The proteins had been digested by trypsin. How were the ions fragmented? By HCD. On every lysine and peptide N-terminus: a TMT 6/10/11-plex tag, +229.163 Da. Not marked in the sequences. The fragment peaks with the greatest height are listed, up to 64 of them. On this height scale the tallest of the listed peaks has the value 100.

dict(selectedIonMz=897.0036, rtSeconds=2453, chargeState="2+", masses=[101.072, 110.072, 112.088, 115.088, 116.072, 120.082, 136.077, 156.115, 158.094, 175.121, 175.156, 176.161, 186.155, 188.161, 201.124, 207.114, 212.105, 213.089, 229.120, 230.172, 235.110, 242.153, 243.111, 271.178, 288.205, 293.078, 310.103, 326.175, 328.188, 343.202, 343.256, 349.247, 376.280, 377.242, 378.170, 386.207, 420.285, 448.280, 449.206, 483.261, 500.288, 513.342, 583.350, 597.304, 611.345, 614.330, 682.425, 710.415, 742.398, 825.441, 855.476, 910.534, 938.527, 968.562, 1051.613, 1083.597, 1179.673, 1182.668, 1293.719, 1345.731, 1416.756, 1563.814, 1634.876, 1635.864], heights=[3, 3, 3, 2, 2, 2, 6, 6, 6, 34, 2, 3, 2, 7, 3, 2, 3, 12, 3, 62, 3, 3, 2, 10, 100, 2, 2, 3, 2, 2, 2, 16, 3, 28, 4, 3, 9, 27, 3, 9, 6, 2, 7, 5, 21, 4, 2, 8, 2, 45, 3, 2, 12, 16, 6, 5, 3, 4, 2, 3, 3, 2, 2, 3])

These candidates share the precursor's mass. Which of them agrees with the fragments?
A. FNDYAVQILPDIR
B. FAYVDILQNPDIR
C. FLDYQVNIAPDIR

Option B, FAYVDILQNPDIR. Matched b and y ions by option: 6 for A, 20 for B and 6 for C.

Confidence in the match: 0.99
Assignments: y2 = 288.205 | whole tag = 230.172 | b5 = 825.441 | y1 = 175.121 | b1 = 377.242 | b2 = 448.280 | b3 = 611.345 | a1 = 349.247 | y8 = 968.562 | b6 = 938.527 | int(PD) = 213.089 | y2-NH3 = 271.178 | a2 = 420.285 | y4-NH3 = 483.261 | b4 = 710.415 | a3 = 583.350 | y4 = 500.288 | b7 = 1051.613 | y1-NH3 = 158.094 | imm. Y = 136.077 | y9 = 1083.597 | y5-NH3 = 597.304 | int(YVD) = 378.170 | y10 = 1182.668 | y5 = 614.330 | y12 = 1416.756 | imm. Q = 101.072 | int(AY) = 235.110 | int(AYVD) = 449.206 | y3-NH3 = 386.207 | int(DI-CO) = 201.124 | int(DI) = 229.120 | int(NP) = 212.105 | y7 = 855.476 | b8 = 1179.673 | y11 = 1345.731 | imm. R-NH3 = 112.088 | int(PDI) = 326.175 | int(LQ) = 242.153 | int(QN) = 243.111 | a6 = 910.534 | b9 = 1293.719 | int(AY-CO) = 207.114 | y6 = 742.398 | imm. F = 120.082 | int(VDI) = 328.188